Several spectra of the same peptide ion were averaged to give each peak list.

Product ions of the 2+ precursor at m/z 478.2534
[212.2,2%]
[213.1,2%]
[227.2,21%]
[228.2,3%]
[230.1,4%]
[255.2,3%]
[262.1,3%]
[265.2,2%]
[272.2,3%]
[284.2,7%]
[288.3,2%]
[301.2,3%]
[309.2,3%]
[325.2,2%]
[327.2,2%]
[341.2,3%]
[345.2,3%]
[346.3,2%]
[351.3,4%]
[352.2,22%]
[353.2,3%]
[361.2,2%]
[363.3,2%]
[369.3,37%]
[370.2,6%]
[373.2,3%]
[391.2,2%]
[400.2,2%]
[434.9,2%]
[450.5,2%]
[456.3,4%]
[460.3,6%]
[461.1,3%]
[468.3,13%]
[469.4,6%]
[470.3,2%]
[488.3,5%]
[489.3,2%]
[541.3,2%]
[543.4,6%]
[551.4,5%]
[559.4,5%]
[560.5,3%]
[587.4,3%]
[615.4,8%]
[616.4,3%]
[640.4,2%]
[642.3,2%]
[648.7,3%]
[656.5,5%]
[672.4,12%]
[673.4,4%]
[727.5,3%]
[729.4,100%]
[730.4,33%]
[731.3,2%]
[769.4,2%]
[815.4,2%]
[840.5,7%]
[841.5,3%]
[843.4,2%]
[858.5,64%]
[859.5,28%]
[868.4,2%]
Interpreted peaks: 272.2 -> y2; 369.3 -> y3; 468.3 -> y4; 615.4 -> y5; 672.4 -> y6; 729.4 -> y7; 858.5 -> y8; 227.2 -> b2; 284.2 -> b3; 341.2 -> b4; 488.3 -> b5; 587.4 -> b6; 255.2 -> y2-NH3; 351.3 -> y3-H2O; 352.2 -> y3-NH3; 840.5 -> y8-H2O; 460.3 -> a5; 559.4 -> a6; 353.2 -> y3-NH3 M+1; 370.2 -> y3 M+1; 489.3 -> b5 M+1; 616.4 -> y5 M+1; 673.4 -> y6 M+1; 730.4 -> y7 M+1; 859.5 -> y8 M+1
Match: PEGGFVPPR
Confidence: 99%
Also possible: n/a
PTMs: none | Theoretical neutral mass: 954.4923 Da | Share of listed intensity explained: 79% | Protein match: Type II NADH:quinone oxidoreductase (ndh, P00393) | Protein positions: 322-330 | Species: Escherichia coli | Stretches of unproven order: P8-R9

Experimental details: Taxon: Escherichia coli. Tandem mass spectra were obtained by HCD. Fragments were measured at unit resolution, so match them within 0.5 m/z.